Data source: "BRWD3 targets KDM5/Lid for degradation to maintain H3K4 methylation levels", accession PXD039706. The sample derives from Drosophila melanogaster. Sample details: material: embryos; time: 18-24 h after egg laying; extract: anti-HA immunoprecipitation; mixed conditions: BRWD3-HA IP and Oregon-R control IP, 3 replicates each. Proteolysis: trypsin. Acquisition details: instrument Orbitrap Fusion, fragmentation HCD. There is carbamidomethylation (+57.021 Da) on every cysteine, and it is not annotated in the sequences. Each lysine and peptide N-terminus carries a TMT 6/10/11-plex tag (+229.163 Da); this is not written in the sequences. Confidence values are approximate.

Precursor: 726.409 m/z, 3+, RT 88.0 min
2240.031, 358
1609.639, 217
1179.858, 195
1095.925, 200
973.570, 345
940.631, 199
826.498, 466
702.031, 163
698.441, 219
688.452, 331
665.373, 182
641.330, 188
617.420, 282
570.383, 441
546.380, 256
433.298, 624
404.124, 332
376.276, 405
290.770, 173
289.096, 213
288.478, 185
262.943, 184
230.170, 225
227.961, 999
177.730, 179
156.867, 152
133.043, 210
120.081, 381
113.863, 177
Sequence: LQVQQFCQDLAALGK (prob. 99%)
Modifications: only the fixed ones
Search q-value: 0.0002
Order not fixed by the main ion series: L1-V3, C7-L10
Fragment ions:
- 120.081: immonium F
- 133.043: immonium C(cam)
- 230.170: cleaved tag
- 289.096: int. CQ
- 376.276: y_1
- 404.124: int. CQD
- 433.298: y_2
- 546.380: y_3
- 570.383: b_3
- 617.420: y_4
- 688.452: y_5
- 698.441: b_4
- 826.498: b_5
- 973.570: b_6